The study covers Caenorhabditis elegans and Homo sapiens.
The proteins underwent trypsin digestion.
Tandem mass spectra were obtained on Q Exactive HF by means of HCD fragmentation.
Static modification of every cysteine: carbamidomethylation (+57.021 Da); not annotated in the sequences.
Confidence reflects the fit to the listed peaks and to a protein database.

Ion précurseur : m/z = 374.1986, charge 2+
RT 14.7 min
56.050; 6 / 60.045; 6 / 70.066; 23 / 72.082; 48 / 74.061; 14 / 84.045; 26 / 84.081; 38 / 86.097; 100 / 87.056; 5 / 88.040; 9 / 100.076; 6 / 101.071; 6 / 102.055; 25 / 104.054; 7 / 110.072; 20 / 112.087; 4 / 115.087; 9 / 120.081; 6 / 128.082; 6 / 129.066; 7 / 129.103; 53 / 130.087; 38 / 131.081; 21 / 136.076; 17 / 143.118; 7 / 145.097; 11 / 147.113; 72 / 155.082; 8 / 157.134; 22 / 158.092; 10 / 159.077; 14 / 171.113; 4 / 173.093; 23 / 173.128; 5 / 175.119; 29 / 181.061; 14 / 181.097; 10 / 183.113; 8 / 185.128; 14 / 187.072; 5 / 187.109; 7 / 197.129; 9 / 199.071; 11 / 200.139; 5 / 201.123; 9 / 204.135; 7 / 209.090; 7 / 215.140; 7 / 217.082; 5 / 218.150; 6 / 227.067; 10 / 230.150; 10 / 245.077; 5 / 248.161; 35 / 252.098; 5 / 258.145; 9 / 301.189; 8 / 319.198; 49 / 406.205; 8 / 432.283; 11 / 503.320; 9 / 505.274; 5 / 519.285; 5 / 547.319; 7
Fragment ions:
| m/z | ion |
|---|---|
| 74.061 | imm(T) |
| 84.045 | imm(E-18) |
| 84.081 | imm(K-17) |
| 86.097 | imm(L/I) |
| 88.040 | imm(D) |
| 102.055 | a1 |
| 129.103 | y1-18 |
| 130.087 | y1-17 |
| 147.113 | y1 |
| 217.082 | a2 |
| 227.067 | b2-18 |
| 230.150 | y2-18 |
| 245.077 | b2 |
| 248.161 | y2 |
| 301.189 | y3-18 |
| 319.198 | y3 |
| 432.283 | y4 |
| 503.320 | y5 |
Top hit: EDALATK (0.95)
PTMs: none | Precursor error: +2.2 ppm | Matched intensity: 51% | Bonds covered: 5 of 6 | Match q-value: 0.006 | Protein match: rRNA 2'-O-methyltransferase fibrillarin (fib-1, Q22053) | Residues: 134-140 | Measured neutral mass: 746.383 Da